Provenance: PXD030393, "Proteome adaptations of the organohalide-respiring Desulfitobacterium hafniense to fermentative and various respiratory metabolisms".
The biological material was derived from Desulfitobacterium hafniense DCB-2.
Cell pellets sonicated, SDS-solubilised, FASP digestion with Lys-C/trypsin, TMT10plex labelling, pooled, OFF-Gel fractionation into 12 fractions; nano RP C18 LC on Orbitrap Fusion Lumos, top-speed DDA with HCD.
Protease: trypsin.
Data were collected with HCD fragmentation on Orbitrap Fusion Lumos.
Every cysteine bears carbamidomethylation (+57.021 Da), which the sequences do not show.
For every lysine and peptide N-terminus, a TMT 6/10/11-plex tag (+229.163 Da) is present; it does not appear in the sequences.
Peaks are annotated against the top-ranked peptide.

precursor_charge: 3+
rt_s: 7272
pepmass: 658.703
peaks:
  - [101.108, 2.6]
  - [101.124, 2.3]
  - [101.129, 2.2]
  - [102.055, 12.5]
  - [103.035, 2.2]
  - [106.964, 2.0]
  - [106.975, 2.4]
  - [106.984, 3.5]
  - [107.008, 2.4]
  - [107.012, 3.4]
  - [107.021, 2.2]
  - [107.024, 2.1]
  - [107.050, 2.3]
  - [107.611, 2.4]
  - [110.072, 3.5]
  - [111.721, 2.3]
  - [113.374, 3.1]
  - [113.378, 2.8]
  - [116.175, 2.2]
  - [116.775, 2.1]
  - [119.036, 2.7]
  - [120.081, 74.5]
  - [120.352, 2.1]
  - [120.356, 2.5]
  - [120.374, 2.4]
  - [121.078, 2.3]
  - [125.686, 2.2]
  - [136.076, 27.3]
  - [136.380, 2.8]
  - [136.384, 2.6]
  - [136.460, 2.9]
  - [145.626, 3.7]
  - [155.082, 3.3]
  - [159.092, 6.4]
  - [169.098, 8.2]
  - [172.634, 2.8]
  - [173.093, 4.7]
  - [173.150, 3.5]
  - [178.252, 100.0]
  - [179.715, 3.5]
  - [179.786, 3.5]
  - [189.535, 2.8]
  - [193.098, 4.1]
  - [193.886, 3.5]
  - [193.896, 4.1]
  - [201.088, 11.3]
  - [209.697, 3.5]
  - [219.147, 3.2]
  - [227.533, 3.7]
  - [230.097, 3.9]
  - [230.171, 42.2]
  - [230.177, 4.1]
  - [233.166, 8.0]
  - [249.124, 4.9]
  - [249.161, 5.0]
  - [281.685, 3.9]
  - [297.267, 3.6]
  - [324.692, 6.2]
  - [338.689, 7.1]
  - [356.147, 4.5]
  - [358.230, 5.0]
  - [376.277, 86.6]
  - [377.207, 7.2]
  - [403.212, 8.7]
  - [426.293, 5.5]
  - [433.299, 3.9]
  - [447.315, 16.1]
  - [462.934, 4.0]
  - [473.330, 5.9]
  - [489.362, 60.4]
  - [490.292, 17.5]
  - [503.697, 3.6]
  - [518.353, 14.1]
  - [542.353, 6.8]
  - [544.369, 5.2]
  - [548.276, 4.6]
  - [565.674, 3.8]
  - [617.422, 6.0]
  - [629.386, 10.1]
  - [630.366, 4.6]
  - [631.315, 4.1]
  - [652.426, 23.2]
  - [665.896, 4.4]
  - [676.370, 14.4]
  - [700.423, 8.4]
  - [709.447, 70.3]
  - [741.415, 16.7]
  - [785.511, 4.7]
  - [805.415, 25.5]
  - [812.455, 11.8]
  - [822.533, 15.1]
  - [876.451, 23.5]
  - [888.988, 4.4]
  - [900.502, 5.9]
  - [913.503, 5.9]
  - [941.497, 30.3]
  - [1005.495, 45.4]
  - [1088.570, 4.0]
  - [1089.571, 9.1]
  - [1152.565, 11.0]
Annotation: 376.277 [y(1) +K]; 489.362 [y(2) +L]; 652.426 [y(3) +Y]; 709.447 [y(4) +G]; 822.533 [y(5) +L]; 377.207 [b(1) +M(ox)]; 490.292 [b(2) +I]; 676.370 [b(3) +W]; 805.415 [b(4) +E]; 876.451 [b(5) +A]; 1005.495 [b(6) +E]; 1152.565 [b(7) +F]; 426.293 [b(2)-64]; 741.415 [b(4)-64]; 812.455 [b(5)-64]; 941.497 [b(6)-64]; 1088.570 [b(7)-64]; 173.093 [internal EA-28]; 201.088 [internal EA]; 102.055 [Imm-E]; 120.081 [Imm-F]; 136.076 [Imm-Y]; 159.092 [Imm-W]; 230.171 [tag ion]
ID: M(ox)IWEAEFLGYLK (0.99)
Modified residues: oxidation on M1
Bond coverage: 11 of 11
Species: Desulfitobacterium hafniense